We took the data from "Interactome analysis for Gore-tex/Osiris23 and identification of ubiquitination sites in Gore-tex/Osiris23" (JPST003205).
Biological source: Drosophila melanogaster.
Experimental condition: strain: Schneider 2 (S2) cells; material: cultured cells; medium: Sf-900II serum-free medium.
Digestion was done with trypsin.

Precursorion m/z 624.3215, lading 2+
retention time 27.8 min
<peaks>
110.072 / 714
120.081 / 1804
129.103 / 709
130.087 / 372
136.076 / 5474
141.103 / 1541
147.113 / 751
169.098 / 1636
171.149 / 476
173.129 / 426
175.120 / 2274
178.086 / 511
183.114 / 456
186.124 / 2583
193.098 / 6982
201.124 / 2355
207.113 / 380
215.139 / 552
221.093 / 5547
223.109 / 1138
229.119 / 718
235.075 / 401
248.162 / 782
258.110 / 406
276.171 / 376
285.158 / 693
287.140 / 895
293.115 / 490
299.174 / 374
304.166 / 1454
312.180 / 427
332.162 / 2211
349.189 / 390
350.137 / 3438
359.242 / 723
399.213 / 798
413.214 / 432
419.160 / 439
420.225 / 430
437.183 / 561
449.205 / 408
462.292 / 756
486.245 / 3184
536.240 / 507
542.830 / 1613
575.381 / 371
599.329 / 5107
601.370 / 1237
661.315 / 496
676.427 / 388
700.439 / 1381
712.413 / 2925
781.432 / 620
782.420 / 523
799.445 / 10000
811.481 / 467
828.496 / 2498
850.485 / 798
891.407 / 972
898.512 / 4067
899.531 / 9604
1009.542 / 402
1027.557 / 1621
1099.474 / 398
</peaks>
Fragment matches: [(110.072, "imm(H)"), (136.076, "imm(Y)"), (173.129, "int(SI-CO)"), (175.120, "y1"), (183.114, "int(SI-H2O)"), (193.098, "a2"), (201.124, "int(SI)"), (221.093, "b2"), (229.119, "int(EV)"), (293.115, "int(YE)"), (312.180, "y2"), (350.137, "b3"), (399.213, "y3"), (449.205, "b4"), (486.245, "y4"), (536.240, "b5"), (599.329, "y5"), (712.413, "y6"), (781.432, "y7-H2O"), (782.420, "y7-NH3"), (799.445, "y7"), (898.512, "y8"), (1009.542, "y9-H2O"), (1027.557, "y9")]
Best hit: GYEVSIISSHR
How sure: 99%
Modified residues: none
Formula: C54H86N16O18
Monoisotopic mass: 1246.6306 Da
Share of listed intensity explained: 57%
Bond coverage: 9 of 10
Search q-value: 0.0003
Precursor neutral mass: 1246.628 Da
Stretches of unproven order: G1-Y2